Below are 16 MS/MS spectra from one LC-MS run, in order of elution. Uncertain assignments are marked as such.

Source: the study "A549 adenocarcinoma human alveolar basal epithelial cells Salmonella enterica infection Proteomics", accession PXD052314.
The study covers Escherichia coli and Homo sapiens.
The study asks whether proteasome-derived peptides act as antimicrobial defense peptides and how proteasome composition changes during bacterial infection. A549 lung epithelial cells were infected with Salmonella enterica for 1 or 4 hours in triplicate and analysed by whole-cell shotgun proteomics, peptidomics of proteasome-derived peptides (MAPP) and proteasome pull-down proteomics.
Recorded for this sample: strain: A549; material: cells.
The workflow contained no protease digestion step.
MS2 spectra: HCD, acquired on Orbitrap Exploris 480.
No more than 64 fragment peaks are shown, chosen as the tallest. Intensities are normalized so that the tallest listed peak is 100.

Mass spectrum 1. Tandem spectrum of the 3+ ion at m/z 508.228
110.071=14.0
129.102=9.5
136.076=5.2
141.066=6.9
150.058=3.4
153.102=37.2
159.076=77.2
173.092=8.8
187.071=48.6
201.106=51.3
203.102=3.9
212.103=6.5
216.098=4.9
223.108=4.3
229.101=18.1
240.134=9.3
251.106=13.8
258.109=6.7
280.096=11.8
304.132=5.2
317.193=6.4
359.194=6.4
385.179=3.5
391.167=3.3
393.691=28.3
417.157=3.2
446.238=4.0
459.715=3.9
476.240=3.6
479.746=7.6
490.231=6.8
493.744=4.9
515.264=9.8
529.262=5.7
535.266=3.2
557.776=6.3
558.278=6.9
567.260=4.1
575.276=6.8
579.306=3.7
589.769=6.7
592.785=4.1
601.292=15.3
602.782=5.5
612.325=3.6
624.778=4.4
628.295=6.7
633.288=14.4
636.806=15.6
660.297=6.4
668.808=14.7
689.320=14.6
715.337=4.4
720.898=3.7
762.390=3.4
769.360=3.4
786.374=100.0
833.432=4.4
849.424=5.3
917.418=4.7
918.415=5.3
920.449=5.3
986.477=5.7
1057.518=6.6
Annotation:
* 280.096 = y2 +M[+15.9949]N
* 417.157 = y3 +H
* 589.769 = y9++
* 633.288 = y10++ +S
* 668.808 = y11++ +A
* 187.071 = b2 +DA
* 258.109 = b3 +A
* 216.098 = y2-CH4SO
* 557.776 = y9-CH4SO++
* 601.292 = y10-CH4SO++
* 624.778 = y10-NH3++
* 636.806 = y11-CH4SO++
* 660.297 = y11-NH3++
* 159.076 = a2
* 535.266 = int. SYQR
* 110.071 = imm. H
* 136.076 = imm. Y
* 558.278 = y9-CH4SO++ 13C
Match: DAASYQRLNSHM[+15.9949]N
Match confidence: high, 90%

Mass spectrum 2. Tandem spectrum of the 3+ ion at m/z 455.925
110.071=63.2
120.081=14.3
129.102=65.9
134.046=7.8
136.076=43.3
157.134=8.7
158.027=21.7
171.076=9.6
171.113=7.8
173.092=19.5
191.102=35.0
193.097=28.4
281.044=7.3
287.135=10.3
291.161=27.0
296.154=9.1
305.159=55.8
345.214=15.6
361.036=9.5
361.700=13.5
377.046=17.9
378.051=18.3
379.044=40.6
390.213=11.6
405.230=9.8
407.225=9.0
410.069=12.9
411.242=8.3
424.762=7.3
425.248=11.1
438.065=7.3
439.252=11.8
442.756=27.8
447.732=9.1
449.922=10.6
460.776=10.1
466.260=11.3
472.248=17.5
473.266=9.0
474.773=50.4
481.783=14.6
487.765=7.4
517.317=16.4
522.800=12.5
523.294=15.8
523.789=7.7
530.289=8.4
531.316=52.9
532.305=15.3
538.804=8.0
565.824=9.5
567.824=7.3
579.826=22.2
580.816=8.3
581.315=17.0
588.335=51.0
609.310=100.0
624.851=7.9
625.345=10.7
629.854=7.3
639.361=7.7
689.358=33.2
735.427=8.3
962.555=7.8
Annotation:
* 191.102 = y2 +TA
* 439.252 = b7++
* 474.773 = b8++ +A
* 531.316 = b9++ +L
* 588.335 = b10++ +N
* 173.092 = y2-H2O
* 287.135 = y3-H2O
* 567.824 = y10-H2O++
* 624.851 = y11-H2O++
* 466.260 = b8-NH3++
* 522.800 = b9-NH3++
* 579.826 = b10-NH3++
* 629.854 = b11-H2O++
* 449.922 = parent-H2O+++
* 110.071 = imm. H
Match: VNHRKELALNTA
Match confidence: high, 90%

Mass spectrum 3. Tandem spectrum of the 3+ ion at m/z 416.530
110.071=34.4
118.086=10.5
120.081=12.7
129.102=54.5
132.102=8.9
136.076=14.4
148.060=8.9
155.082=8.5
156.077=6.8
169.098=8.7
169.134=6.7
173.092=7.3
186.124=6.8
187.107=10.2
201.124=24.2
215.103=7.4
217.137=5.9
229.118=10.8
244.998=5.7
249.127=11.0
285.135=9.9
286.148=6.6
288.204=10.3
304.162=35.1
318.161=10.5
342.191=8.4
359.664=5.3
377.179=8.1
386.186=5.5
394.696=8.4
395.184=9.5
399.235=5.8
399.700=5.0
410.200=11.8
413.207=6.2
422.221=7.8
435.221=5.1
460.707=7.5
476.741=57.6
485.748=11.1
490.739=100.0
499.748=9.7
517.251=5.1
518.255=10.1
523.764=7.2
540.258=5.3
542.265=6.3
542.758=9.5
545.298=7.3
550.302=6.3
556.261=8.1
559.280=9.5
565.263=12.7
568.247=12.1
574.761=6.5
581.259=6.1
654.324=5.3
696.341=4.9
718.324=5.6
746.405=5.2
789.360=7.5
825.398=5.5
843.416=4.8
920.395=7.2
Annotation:
* 148.060 = y1 +E
* 581.259 = y5
* 718.324 = y6 +H
* 359.664 = y6++
* 789.360 = y7 +A
* 395.184 = y7++
* 920.395 = y8 +M
* 460.707 = y8++
* 517.251 = y9++ +L
* 574.761 = y10++ +D
* 215.103 = b2 +VD
* 173.092 = y3-H2O++
* 654.324 = y6-CH4SO
* 542.758 = y10-CH4SO++
* 542.265 = b10-NH3++
* 187.107 = a2
* 110.071 = imm. H
Match: VDLMAHM[+15.9949]ASKE
Match confidence: very high, 99%

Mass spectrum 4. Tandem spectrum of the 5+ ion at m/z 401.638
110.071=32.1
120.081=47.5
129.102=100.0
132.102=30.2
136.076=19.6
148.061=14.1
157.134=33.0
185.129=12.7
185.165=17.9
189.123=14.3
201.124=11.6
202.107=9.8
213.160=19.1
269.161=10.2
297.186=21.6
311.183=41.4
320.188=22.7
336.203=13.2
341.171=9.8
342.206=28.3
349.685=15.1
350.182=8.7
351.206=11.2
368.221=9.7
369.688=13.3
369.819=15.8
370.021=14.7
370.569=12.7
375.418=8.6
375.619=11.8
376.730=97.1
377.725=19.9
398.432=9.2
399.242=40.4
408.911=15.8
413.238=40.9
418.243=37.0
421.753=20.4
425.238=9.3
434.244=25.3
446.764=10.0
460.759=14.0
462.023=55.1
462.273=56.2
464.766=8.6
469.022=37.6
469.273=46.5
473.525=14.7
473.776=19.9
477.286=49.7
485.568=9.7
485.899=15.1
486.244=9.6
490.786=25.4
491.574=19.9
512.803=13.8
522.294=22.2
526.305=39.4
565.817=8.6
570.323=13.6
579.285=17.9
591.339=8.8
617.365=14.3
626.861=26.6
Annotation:
* 132.102 = y1 +L
* 269.161 = y2 +H
* 376.730 = y6++
* 434.244 = y7++ +D
* 490.786 = y8++ +L
* 526.305 = y9++ +A
* 351.206 = y9+++
* 342.206 = b6++
* 413.238 = b8++ +AA
* 477.286 = b9++ +K
* 512.803 = b10++ +A
* 626.861 = b12++ +LD
* 418.243 = b12+++
* 368.221 = y6-NH3++
* 425.238 = y7-H2O++
* 110.071 = imm. H
Match: ARGIREAAKALDKRQAHL
Match confidence: very high, 99%

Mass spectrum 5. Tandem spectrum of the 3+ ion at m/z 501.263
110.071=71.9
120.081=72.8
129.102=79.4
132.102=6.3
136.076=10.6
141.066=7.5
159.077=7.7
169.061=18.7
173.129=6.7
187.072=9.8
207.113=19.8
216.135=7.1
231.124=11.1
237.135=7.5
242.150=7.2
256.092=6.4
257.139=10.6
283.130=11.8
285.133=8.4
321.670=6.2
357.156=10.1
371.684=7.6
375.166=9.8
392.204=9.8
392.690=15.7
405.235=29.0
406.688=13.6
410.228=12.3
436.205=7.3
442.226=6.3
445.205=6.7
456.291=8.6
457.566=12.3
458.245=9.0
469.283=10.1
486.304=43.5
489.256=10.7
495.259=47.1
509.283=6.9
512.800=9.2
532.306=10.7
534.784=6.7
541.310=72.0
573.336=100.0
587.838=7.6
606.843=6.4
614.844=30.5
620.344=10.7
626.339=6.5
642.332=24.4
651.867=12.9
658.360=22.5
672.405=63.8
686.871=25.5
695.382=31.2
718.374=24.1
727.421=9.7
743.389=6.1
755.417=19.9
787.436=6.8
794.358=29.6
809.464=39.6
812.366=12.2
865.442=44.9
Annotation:
* 132.102 = y1 +L
* 486.304 = y4 +PRT
* 573.336 = y5 +S
* 672.405 = y6 +V
* 809.464 = y7 +H
* 405.235 = y7++
* 469.283 = y8++ +K
* 512.800 = y9++ +S
* 541.310 = y10++ +G
* 614.844 = y11++ +F
* 658.360 = y12++ +S
* 686.871 = y13++ +G
* 187.072 = b2 +EG
* 532.306 = y10-H2O++
* 169.061 = b2-H2O
* 256.092 = b3-H2O
* 812.366 = b8-H2O
* 406.688 = b8-H2O++
* 159.077 = a2
* 495.259 = parent-H2O+++
* 216.135 = int. SK
* 237.135 = int. HV
* 110.071 = imm. H
* 120.081 = imm. F
Match: EGSFGSKHVSPRTL
Match confidence: very high, 99%

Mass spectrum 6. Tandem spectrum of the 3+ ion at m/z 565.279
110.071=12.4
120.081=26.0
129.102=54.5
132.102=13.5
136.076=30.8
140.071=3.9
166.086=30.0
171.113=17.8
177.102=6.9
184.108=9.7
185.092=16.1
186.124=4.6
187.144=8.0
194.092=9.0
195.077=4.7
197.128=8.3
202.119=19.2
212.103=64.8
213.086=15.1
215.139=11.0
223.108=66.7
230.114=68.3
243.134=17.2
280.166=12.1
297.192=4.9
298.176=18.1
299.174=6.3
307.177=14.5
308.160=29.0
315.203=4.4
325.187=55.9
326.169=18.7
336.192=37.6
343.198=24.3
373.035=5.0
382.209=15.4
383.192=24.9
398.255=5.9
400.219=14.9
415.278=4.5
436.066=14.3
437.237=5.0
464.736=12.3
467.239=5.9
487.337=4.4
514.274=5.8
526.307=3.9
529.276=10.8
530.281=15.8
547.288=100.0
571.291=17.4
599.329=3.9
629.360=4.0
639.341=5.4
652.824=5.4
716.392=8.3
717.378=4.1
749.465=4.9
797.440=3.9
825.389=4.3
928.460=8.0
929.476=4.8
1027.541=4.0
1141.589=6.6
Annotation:
* 132.102 = y1 +L
* 530.281 = b4
* 629.360 = b5 +V
* 716.392 = b6 +S
* 928.460 = b8 +PD
* 464.736 = b8++
* 1027.541 = b9 +V
* 514.274 = b9++
* 1141.589 = b10 +N
* 571.291 = b10++
* 652.824 = b11++ +Y
* 243.134 = y2-H2O
* 136.076 = imm. Y
Match: RKMNVSPDVNYEEL
Match confidence: high, 90%

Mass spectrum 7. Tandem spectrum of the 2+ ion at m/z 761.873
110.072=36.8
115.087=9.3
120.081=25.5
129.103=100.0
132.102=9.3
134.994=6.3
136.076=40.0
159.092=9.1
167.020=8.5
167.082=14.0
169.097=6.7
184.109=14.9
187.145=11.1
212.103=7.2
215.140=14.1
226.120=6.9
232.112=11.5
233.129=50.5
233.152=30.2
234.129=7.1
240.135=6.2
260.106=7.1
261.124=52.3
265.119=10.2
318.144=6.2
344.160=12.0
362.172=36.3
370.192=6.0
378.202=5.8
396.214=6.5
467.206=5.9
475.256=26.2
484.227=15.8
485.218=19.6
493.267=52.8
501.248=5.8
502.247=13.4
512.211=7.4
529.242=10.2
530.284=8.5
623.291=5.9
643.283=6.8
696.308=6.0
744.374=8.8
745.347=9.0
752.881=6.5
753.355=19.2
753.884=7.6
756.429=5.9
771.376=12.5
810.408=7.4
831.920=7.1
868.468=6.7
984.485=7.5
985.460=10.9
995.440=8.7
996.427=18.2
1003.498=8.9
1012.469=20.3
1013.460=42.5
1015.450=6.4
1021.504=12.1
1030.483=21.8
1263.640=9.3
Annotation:
* 132.102 = y1 +L
* 233.152 = y2 +T
* 396.214 = y3 +Y
* 493.267 = y4 +P
* 810.408 = y7 +GPY
* 1021.504 = y9 +PN
* 1263.640 = y11 +KN
* 260.106 = b2 +QM
* 502.247 = b4 +KN
* 1030.483 = b9
* 215.140 = y2-H2O
* 378.202 = y3-H2O
* 475.256 = y4-H2O
* 1003.498 = y9-H2O
* 370.192 = b3-H2O
* 485.218 = b4-NH3
* 696.308 = b6-NH3
* 1012.469 = b9-H2O
* 1013.460 = b9-NH3
* 232.112 = a2
* 753.355 = parent-NH3++
* 184.109 = int. NP-CO
* 212.103 = int. NP
* 233.129 = int. PY-CO
* 261.124 = int. PY
* 265.119 = int. YT
* 318.144 = int. GPY
* 344.160 = int. PYT-H2O
* 362.172 = int. PYT
* 529.242 = int. PNGPY
* 136.076 = imm. Y
Match: QMKNPNGPYPYTL
Match confidence: very high, 99%

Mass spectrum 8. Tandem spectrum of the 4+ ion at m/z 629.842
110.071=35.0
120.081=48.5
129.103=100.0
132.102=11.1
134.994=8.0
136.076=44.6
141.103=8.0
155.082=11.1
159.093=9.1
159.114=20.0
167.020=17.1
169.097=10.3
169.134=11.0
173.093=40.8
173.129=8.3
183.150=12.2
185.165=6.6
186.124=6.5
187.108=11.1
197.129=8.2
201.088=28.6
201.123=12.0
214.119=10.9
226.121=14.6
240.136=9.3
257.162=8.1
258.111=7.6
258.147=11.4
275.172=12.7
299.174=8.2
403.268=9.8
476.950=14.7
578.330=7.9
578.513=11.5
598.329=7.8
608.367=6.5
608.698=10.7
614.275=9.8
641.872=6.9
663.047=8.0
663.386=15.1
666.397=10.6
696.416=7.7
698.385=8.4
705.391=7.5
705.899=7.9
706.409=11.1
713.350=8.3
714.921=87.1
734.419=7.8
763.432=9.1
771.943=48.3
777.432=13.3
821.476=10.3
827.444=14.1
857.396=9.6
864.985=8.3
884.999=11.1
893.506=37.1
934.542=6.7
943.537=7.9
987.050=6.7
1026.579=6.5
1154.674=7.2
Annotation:
* 275.172 = y2 +QK
* 403.268 = y3 +K
* 666.397 = y11++
* 714.921 = y12++ +P
* 476.950 = y12+++
* 771.943 = y13++ +N
* 821.476 = y14++ +V
* 864.985 = y15++ +S
* 893.506 = y16++ +G
* 201.088 = b2 +AE
* 258.111 = b3 +G
* 129.103 = y1-H2O
* 257.162 = y2-H2O
* 258.147 = y2-NH3
* 706.409 = y12-NH3++
* 763.432 = y13-NH3++
* 884.999 = y16-NH3++
* 614.275 = b7-H2O
* 713.350 = b8-H2O
* 857.396 = b10-H2O
* 173.093 = a2
* 141.103 = int. PA-CO
* 159.114 = int. SV-CO
* 169.097 = int. PA
* 173.129 = int. VT-CO
* 186.124 = int. VN-CO
* 187.108 = int. SV
* 201.123 = int. VT
* 214.119 = int. VN
* 120.081 = imm. F
Match: AEGSVTSVGSVNPAENFRVLVKQK
Match confidence: high, 90%

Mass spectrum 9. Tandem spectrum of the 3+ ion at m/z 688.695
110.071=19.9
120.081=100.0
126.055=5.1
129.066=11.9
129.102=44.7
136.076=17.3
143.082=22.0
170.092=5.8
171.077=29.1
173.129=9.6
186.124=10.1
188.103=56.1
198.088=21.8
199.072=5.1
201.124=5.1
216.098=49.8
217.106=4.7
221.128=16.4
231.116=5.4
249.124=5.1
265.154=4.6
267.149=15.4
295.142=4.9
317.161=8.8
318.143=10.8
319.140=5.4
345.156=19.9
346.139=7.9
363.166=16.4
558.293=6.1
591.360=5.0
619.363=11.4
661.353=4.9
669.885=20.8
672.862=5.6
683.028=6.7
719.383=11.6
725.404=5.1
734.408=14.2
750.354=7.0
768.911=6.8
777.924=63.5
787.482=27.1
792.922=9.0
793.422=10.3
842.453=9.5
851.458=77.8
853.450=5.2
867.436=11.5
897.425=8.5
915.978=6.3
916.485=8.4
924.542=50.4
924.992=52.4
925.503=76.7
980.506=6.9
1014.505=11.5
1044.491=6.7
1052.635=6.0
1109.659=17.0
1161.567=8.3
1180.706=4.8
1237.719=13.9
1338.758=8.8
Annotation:
* 265.154 = y2 +FV
* 591.360 = y5 +RAV
* 787.482 = y7 +VP
* 924.542 = y8 +H
* 1052.635 = y9 +K
* 1109.659 = y10 +G
* 1180.706 = y11 +A
* 1237.719 = y12 +G
* 619.363 = y12++
* 1338.758 = y13 +T
* 669.885 = y13++
* 734.408 = y14++ +E
* 777.924 = y15++ +S
* 851.458 = y16++ +F
* 924.992 = y17++ +F
* 216.098 = b2 +NT
* 363.166 = b3 +F
* 725.404 = y14-H2O++
* 768.911 = y15-H2O++
* 842.453 = y16-H2O++
* 916.485 = y17-NH3++
* 198.088 = b2-H2O
* 199.072 = b2-NH3
* 345.156 = b3-H2O
* 346.139 = b3-NH3
* 188.103 = a2
* 129.066 = int. GA
* 186.124 = int. GK
* 221.128 = int. TF-CO
* 249.124 = int. TF
* 267.149 = int. FF-CO
* 295.142 = int. FF
* 110.071 = imm. H
* 120.081 = imm. F
* 925.503 = y17++ 13C
Match: NTFFSETGAGKHVPRAVFV
Match confidence: very high, 99%

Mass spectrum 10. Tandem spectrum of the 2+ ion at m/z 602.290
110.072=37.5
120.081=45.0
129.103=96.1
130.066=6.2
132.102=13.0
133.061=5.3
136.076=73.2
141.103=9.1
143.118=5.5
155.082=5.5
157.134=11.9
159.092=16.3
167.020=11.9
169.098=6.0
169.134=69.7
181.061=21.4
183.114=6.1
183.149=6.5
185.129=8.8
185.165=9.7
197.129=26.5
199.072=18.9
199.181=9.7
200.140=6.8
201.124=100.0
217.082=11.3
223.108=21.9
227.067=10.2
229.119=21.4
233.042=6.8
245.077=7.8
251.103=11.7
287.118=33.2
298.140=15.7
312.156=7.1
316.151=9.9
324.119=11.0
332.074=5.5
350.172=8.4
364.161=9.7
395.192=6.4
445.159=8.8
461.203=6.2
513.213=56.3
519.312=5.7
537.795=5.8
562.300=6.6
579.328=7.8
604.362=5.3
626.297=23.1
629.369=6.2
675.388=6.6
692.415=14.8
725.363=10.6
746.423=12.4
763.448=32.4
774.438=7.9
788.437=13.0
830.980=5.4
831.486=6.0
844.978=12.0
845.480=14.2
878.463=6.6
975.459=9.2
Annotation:
* 287.118 = y2 +HM
* 513.213 = y4 +PE
* 626.297 = y5 +L
* 725.363 = y6 +V
* 975.459 = y8 +SY
* 229.119 = b2 +DI
* 316.151 = b3 +S
* 298.140 = b3-H2O
* 461.203 = b4-H2O
* 201.124 = a2
* 350.172 = int. SYV
* 364.161 = int. PEH
* 110.072 = imm. H
* 136.076 = imm. Y
Match: DISYVLPEHM
Match confidence: very high, 99%

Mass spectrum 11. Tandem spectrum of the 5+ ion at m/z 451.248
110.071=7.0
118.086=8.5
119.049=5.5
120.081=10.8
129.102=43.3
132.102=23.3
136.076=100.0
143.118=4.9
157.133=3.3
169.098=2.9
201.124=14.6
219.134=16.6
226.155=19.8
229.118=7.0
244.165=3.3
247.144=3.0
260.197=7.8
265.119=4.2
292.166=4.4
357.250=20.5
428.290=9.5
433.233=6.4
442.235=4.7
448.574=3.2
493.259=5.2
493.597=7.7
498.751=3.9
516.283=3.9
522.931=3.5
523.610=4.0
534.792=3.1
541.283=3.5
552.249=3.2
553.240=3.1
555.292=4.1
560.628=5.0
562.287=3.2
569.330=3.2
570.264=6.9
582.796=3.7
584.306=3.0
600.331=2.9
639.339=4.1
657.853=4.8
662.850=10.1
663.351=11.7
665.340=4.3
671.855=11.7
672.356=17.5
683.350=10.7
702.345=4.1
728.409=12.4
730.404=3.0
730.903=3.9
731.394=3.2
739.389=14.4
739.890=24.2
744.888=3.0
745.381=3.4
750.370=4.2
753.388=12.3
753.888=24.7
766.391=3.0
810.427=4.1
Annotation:
* 132.102 = y1 +I
* 260.197 = y2 +K
* 357.250 = y3 +P
* 428.290 = y4 +A
* 810.427 = y14++
* 229.118 = b2 +VE
* 766.391 = b13-NH3++
* 201.124 = a2
* 110.071 = imm. H
* 136.076 = imm. Y
Match: VEYKIADMGHLKYYLAPKI
Match confidence: high, 90%

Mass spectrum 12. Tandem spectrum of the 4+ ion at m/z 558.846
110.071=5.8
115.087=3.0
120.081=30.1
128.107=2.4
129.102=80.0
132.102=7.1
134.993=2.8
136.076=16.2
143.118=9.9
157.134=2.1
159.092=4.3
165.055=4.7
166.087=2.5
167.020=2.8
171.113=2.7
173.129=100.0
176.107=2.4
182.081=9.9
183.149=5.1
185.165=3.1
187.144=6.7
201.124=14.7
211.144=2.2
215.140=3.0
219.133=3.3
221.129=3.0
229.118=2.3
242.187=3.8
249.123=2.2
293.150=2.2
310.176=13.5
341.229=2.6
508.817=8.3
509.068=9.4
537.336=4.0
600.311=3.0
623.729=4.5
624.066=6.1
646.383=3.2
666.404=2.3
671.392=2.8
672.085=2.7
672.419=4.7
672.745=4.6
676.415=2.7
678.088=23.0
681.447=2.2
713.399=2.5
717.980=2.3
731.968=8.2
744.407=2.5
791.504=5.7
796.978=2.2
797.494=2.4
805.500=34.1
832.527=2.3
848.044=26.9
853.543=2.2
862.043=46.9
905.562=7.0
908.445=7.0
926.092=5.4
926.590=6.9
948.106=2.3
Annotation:
* 182.081 = y1 +Y
* 310.176 = y2 +K
* 676.415 = y11++
* 678.088 = y17+++
* 508.817 = y17++++
* 201.124 = b2 +SL
* 731.968 = b13++
* 905.562 = b16++ +SIF
* 293.150 = y2-NH3
* 173.129 = a2
* 681.447 = int. PSRKLV
* 120.081 = imm. F
* 136.076 = imm. Y
* 509.068 = y17++++ 13C
Match: SLPSRKLVALQLRSIFIKY
Match confidence: high, 90%

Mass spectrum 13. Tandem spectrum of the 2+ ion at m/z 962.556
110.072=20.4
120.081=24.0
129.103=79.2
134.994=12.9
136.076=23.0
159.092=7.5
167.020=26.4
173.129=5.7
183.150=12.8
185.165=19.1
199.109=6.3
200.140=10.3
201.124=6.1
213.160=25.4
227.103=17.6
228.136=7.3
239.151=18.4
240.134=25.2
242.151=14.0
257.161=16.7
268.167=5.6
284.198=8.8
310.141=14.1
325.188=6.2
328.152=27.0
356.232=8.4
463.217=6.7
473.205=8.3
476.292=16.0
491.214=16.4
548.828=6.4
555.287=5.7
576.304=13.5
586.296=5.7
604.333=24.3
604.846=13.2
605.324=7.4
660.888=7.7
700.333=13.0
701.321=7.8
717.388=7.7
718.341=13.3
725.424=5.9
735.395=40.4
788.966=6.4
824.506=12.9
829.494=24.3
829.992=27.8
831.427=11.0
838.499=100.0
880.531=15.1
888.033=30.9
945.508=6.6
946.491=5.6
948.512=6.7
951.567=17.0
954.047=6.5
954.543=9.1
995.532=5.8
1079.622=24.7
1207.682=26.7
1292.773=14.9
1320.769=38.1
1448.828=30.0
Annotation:
* 476.292 = y4
* 213.160 = b2 +VL
* 284.198 = b3 +A
* 880.531 = b8
* 951.567 = b9 +A
* 1079.622 = b10 +Q
* 1207.682 = b11 +Q
* 1320.769 = b12 +I
* 660.888 = b12++
* 1448.828 = b13 +Q
* 788.966 = b14++ +K
* 838.499 = b15++ +V
* 888.033 = b16++ +V
* 829.494 = b15-H2O++
* 829.992 = b15-NH3++
* 185.165 = a2
* 1292.773 = a12
* 954.047 = parent-NH3++
* 199.109 = int. PT
* 242.151 = int. QI
* 257.161 = int. QK
* 356.232 = int. QKV
* 954.543 = parent-NH3++ 13C
Match: VLAPTRELAQQIQKVVM
Match confidence: very high, 99%

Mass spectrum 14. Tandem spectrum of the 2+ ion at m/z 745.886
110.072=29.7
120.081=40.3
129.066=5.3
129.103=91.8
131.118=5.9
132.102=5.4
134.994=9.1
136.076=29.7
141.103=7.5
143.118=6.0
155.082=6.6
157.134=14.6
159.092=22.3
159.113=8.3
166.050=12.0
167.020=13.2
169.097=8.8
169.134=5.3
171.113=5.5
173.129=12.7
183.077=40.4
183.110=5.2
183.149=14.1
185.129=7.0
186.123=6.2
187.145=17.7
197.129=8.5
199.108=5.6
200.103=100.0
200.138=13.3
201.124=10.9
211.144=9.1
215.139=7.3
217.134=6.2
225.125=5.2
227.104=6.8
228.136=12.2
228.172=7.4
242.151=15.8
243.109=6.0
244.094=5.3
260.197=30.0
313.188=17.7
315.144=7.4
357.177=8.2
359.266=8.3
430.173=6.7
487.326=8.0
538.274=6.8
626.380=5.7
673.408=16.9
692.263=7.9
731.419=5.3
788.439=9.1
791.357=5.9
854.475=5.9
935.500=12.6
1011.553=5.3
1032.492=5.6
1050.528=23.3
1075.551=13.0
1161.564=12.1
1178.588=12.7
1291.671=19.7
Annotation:
* 132.102 = y1 +L
* 260.197 = y2 +K
* 359.266 = y3 +V
* 487.326 = y4 +Q
* 673.408 = y5 +W
* 788.439 = y6 +D
* 935.500 = y7 +F
* 1050.528 = y8 +D
* 1178.588 = y9 +Q
* 1291.671 = y10 +L
* 200.103 = b2 +AQ
* 313.188 = b3 +L
* 1161.564 = y9-NH3
* 183.077 = b2-NH3
* 200.138 = int. QV-CO
* 228.136 = int. QV
* 228.172 = int. VK
* 242.151 = int. QL
* 244.094 = int. QD
* 315.144 = int. WQ
* 357.177 = int. LQD
* 430.173 = int. DWQ
* 120.081 = imm. F
* 159.092 = imm. W
Match: AQLQDFDWQVKL
Match confidence: very high, 99%

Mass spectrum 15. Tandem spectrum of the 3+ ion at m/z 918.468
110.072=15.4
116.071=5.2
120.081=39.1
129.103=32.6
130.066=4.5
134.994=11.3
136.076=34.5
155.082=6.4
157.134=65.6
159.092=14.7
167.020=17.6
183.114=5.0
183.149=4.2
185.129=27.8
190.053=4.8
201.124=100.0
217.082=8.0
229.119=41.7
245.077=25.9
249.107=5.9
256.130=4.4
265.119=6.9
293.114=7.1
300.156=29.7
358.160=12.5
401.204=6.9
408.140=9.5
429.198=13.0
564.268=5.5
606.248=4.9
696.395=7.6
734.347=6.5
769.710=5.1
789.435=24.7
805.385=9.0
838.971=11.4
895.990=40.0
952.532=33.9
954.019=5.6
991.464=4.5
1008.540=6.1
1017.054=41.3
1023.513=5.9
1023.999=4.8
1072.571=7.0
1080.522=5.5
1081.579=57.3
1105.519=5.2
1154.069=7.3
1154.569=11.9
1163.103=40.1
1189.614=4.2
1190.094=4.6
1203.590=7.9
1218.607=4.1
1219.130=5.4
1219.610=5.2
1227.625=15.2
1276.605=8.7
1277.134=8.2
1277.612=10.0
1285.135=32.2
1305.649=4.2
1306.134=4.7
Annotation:
* 696.395 = y12++
* 789.435 = y13++ +W
* 838.971 = y14++ +V
* 895.990 = y15++ +N
* 952.532 = y16++ +L
* 1017.054 = y17++ +E
* 1081.579 = y18++ +E
* 1163.103 = y19++ +Y
* 1227.625 = y20++ +E
* 1285.135 = y21++ +D
* 185.129 = b2 +AL
* 300.156 = b3 +D
* 429.198 = b4 +E
* 1008.540 = y17-NH3++
* 1072.571 = y18-H2O++
* 1219.130 = y20-NH3++
* 157.134 = a2
* 401.204 = a4
* 201.124 = int. LD-CO
* 217.082 = int. DE-CO
* 229.119 = int. LD
* 245.077 = int. DE
* 265.119 = int. EY-CO
* 293.114 = int. EY
* 358.160 = int. LDE
* 408.140 = int. DEY
* 120.081 = imm. F
* 136.076 = imm. Y
* 159.092 = imm. W
Match: ALDEYEELNVWQVNASRTRITFV
Match confidence: high, 90%

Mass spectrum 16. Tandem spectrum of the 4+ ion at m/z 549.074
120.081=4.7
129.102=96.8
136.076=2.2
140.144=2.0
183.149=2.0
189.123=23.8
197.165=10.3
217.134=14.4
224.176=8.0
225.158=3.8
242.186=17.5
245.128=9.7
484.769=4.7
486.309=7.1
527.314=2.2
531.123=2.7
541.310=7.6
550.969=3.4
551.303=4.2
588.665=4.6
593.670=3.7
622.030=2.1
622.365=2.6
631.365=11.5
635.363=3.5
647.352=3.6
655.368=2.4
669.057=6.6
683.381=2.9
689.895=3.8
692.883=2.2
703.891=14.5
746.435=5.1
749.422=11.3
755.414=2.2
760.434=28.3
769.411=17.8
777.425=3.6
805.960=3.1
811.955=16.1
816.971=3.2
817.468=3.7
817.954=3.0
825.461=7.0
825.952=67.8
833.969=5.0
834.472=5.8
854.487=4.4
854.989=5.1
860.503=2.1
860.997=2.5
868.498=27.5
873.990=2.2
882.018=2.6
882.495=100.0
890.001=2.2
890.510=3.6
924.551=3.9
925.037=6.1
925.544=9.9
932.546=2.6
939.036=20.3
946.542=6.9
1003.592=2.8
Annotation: -
Match: no confident match